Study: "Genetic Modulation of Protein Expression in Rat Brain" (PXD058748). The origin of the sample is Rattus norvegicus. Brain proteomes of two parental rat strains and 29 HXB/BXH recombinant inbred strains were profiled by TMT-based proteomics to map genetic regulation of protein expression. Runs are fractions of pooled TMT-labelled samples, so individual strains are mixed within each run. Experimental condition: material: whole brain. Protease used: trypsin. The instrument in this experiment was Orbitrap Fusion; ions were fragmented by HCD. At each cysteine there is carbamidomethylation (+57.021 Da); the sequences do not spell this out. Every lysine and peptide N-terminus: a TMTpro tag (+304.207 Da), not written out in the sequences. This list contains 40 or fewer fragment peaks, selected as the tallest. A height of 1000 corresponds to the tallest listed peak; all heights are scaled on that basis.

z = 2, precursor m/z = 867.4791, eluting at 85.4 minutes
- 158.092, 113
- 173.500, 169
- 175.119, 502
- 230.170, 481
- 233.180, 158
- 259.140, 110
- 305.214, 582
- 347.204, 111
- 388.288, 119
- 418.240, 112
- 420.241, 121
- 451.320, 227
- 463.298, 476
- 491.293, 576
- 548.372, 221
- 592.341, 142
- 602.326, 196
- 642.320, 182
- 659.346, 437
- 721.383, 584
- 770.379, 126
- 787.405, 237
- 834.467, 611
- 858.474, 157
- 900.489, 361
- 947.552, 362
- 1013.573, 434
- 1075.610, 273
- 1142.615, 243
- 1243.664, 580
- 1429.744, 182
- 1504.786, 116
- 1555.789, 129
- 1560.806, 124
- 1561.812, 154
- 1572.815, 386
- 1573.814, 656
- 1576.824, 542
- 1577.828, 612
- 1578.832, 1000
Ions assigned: y(1) at 175.12, y(3) at 347.20, y(4) at 418.24, y(6) at 602.33, y(7) at 659.35, y(8) at 787.41, y(9) at 900.49, y(10) at 1013.57, y(11) at 1142.62, y(12) at 1243.66, b(1) at 491.29, b(2) at 592.34, b(3) at 721.38, b(4) at 834.47, b(5) at 947.55, b(6) at 1075.61, y(1)-17 at 158.09, y(2)-17 at 259.14, y(7)-17 at 642.32, y(8)-17 at 770.38, a(1) at 463.30, p-18^2 at 858.47, cleaved tag at 305.21
Assignment: WTELLQGPSAATR (99%)
Calculated mass: 1732.9433 Da
From protein: Syntaxin-6 (Stx6, Q63635)
Residues: 28-40
Organism: Rattus norvegicus
Neutral mass: 1732.944 Da
Order not shown by the fragments: P8-S9, A11-T12